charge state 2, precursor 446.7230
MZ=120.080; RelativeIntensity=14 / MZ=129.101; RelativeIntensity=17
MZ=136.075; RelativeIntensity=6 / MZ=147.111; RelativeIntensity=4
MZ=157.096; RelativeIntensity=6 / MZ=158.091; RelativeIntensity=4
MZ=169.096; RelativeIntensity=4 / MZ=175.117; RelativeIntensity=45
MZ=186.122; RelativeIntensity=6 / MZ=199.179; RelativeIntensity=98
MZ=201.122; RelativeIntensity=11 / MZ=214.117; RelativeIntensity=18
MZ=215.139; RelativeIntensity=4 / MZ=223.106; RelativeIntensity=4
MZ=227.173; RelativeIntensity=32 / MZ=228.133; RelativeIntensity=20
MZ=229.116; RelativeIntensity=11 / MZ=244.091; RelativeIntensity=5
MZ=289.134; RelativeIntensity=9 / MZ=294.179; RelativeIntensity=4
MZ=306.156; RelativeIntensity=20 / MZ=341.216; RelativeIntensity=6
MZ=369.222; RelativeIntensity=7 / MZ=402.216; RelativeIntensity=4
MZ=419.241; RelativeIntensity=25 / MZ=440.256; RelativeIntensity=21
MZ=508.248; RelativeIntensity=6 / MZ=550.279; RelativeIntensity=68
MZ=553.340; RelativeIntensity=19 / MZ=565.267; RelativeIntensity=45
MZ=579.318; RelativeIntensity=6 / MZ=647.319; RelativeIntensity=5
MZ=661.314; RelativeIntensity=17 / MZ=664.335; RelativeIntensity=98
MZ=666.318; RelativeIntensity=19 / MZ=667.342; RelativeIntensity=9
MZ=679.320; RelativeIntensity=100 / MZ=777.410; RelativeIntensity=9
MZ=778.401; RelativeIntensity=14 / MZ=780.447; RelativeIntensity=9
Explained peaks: 175.117 y1; 306.156 y2; 419.241 y3; 550.279 y4; 679.320 y5; 214.117 b3; 158.091 y1-NH3; 289.134 y2-NH3; 402.216 y3-NH3; 661.314 y5-H2O; 186.122 a3
Proposed peptide: GGVEMLMR
Estimated probability: 0.99
Modified residues: none
Formula: C36H65N11O11S2
Mass error: +0.9 ppm
Explained intensity: 38%
Bonds covered: 5 of 7
Stretches of unproven order: G1-V3

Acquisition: The protein sample was treated with trypsin for digestion. Fragmentation: HCD; instrument: Orbitrap Exploris 480.